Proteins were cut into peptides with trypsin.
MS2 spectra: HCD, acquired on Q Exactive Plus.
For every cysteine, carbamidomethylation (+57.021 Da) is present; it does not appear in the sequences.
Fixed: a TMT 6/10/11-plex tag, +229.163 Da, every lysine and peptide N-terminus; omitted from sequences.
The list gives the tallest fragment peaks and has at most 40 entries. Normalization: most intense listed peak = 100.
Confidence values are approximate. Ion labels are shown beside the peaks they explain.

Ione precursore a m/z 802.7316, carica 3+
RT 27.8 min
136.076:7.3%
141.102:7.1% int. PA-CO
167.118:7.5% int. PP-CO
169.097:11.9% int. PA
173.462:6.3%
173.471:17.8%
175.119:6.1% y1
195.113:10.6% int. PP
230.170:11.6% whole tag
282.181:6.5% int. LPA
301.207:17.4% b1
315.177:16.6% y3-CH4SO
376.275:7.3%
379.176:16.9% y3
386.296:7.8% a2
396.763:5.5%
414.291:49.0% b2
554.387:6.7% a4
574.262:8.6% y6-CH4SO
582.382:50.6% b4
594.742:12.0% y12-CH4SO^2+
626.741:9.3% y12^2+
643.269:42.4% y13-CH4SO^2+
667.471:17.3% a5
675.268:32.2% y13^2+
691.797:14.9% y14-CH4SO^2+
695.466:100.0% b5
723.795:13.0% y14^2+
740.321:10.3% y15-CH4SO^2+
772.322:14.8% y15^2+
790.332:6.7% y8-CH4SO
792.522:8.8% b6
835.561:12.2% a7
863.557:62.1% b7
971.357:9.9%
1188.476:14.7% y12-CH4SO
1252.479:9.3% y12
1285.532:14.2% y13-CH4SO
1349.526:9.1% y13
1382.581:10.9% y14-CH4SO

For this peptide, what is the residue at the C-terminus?
R = arginine.

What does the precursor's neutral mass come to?
2405.173 Da. Working: subtract the proton mass 1.00728 from the m/z, then multiply by 3.

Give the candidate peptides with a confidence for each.
ALPALPAPPPPGEDTDSGN(+0.98)GM(+15.99)R - highly likely, 95%

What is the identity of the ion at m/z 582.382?
m/z 582.382 represents b4, namely the first 4 residues (ALPA), charge 1+.